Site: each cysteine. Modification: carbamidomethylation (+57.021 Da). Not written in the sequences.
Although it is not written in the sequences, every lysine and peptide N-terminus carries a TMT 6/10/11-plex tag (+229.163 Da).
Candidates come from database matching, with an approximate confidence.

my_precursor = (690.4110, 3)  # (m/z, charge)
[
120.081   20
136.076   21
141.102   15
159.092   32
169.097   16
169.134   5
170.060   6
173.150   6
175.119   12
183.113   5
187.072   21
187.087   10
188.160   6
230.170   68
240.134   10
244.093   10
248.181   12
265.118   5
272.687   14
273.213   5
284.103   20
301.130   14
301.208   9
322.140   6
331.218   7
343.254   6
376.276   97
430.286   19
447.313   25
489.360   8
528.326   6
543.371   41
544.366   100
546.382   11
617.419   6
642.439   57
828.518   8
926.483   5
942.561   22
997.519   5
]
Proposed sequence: TVIVWNLAGGEGVPAK
Confidence: confident
Close rivals: none
Molecular formula: C90[13C]8H159N21[15N]2O25
Calculated mass: 2068.2087 Da
Precursor error: +1.2 ppm
Bonds covered: 9 of 15
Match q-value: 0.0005
Taxon: Emiliania huxleyi
Residues whose order the peaks leave open: L7-V13
Ion assignments:
| m/z | ion |
|---|---|
| 141.102 | PA-CO internal |
| 159.092 | immonium W |
| 169.097 | PA internal |
| 187.072 | GE internal |
| 230.170 | whole tag |
| 244.093 | GGE internal |
| 272.687 | y3++ |
| 301.130 | WN internal |
| 331.218 | b1 |
| 376.276 | y1 |
| 430.286 | b2 |
| 447.313 | y2 |
| 543.371 | b3 |
| 544.366 | y3 |
| 642.439 | b4 |
| 828.518 | b5 |
| 942.561 | b6 |

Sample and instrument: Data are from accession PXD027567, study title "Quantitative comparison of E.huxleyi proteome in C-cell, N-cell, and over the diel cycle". Species: Emiliania huxleyi. Enzyme: trypsin. Data were collected with HCD fragmentation on Q Exactive HF.